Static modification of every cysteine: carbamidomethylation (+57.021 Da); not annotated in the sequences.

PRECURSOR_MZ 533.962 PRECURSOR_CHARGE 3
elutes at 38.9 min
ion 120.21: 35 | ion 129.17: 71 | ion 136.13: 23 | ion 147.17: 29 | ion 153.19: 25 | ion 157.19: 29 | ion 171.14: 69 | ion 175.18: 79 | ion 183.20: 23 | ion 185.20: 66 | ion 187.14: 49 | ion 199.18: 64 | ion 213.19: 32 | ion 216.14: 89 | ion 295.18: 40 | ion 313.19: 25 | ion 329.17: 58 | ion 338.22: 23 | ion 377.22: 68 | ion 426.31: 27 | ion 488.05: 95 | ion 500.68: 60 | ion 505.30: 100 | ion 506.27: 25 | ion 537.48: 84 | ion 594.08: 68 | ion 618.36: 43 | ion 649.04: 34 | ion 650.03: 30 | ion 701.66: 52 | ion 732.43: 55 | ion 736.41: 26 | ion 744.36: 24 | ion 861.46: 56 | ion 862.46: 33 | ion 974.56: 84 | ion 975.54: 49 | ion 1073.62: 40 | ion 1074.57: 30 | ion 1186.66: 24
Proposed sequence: TPSQLVLENIKSDR (99%)
Intensity explained: 62%
Bonds covered: 11 of 13
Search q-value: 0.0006
Measured neutral mass: 1598.864 Da
Residues whose order the peaks leave open: S3-Q4, S12-D13
Fragment assignments:
ion 120.21: 35 [unassigned] | ion 129.17: 71 [unassigned] | ion 136.13: 23 [unassigned] | ion 147.17: 29 [unassigned] | ion 153.19: 25 [unassigned] | ion 157.19: 29 [y_1-H2O+] | ion 171.14: 69 [a_2+] | ion 175.18: 79 [y_1+] | ion 183.20: 23 [unassigned] | ion 185.20: 66 [unassigned] | ion 187.14: 49 [unassigned] | ion 199.18: 64 [b_2+] | ion 213.19: 32 [unassigned] | ion 216.14: 89 [unassigned] | ion 295.18: 40 [unassigned] | ion 313.19: 25 [unassigned] | ion 329.17: 58 [unassigned] | ion 338.22: 23 [unassigned] | ion 377.22: 68 [y_3+] | ion 426.31: 27 [unassigned] | ion 488.05: 95 [y_8++] | ion 500.68: 60 [y_13+++] | ion 505.30: 100 [y_4+] | ion 506.27: 25 [y_4+ isotope] | ion 537.48: 84 [y_9++] | ion 594.08: 68 [y_10++] | ion 618.36: 43 [y_5+] | ion 649.04: 34 [unassigned] | ion 650.03: 30 [unassigned] | ion 701.66: 52 [y_12++] | ion 732.43: 55 [y_6+] | ion 736.41: 26 [unassigned] | ion 744.36: 24 [unassigned] | ion 861.46: 56 [y_7+] | ion 862.46: 33 [y_7+ isotope] | ion 974.56: 84 [y_8+] | ion 975.54: 49 [y_8+ isotope] | ion 1073.62: 40 [y_9+] | ion 1074.57: 30 [y_9+ isotope] | ion 1186.66: 24 [y_10+]

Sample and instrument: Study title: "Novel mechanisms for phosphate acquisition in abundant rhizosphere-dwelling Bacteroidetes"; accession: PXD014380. Source species: Flavobacterium sp. 316. The sample: strain: DSM2064 (UW101); treatment: phosphate deplete; dose: 50 µM KH2PO4; medium: Minimal A medium with glucose. Enzymatic digestion was performed using trypsin. The spectra were recorded on Orbitrap Fusion ETD. Fragment tolerance: 0.5 m/z.